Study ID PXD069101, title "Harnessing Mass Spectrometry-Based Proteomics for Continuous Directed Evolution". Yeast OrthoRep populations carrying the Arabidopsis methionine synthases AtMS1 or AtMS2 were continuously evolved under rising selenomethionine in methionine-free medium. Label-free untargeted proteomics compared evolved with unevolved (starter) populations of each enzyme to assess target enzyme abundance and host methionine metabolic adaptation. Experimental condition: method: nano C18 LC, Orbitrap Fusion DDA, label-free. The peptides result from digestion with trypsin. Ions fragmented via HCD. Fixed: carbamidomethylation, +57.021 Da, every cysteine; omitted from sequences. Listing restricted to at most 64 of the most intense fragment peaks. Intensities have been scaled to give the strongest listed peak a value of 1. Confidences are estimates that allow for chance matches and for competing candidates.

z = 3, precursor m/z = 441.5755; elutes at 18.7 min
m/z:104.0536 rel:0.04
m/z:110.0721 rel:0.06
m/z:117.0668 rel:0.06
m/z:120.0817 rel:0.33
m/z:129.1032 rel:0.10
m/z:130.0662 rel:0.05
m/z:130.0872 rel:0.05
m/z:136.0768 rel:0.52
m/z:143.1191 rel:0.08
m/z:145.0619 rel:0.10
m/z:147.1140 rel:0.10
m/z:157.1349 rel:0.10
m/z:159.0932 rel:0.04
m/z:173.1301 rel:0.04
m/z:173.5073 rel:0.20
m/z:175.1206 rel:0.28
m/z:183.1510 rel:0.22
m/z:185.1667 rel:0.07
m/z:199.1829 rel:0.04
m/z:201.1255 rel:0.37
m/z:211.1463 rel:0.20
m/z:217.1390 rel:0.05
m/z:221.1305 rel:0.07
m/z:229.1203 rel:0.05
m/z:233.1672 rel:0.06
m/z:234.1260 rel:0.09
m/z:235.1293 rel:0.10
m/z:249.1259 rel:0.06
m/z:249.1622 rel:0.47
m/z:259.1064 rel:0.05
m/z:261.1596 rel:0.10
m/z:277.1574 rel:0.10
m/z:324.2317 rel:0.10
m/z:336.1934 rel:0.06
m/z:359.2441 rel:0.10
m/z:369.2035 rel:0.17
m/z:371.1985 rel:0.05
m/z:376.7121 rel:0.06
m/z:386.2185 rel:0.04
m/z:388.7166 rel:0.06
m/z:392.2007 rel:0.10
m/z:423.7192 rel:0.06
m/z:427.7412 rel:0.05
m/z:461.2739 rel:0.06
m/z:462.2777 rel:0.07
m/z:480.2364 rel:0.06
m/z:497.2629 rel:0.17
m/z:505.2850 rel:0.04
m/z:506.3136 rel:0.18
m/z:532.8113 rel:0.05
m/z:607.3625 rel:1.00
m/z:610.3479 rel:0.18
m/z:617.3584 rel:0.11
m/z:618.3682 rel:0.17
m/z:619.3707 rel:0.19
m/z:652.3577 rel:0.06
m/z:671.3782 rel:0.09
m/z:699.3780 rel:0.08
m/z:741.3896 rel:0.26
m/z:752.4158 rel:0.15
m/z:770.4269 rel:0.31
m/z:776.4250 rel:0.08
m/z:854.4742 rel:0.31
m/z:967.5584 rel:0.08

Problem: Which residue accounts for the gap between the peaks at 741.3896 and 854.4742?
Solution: The gap comes to 113.0846. The residue that fits is leucine or isoleucine (L/I), residue mass 113.0841.

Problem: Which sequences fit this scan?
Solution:
1. SGNPLLMLQGHR [almost certain, 99%]

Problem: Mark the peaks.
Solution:
y1+	175.1206
y3+	369.2035
y4+	497.2629
y5+	610.3479
y6+	741.3896
y6++	371.1985
y7+	854.4742
y7++	427.7412
y8+	967.5584
y9++	532.8113
b2+	145.0619
b3+	259.1064
y4-NH3+	480.2364
a2+	117.0668
int(PLL)	324.2317
Imm-M	104.0536
Imm-H	110.0721

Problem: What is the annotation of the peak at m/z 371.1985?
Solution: The ion y6++ accounts for m/z 371.1985: the last 6 residues (MLQGHR), charge 2+.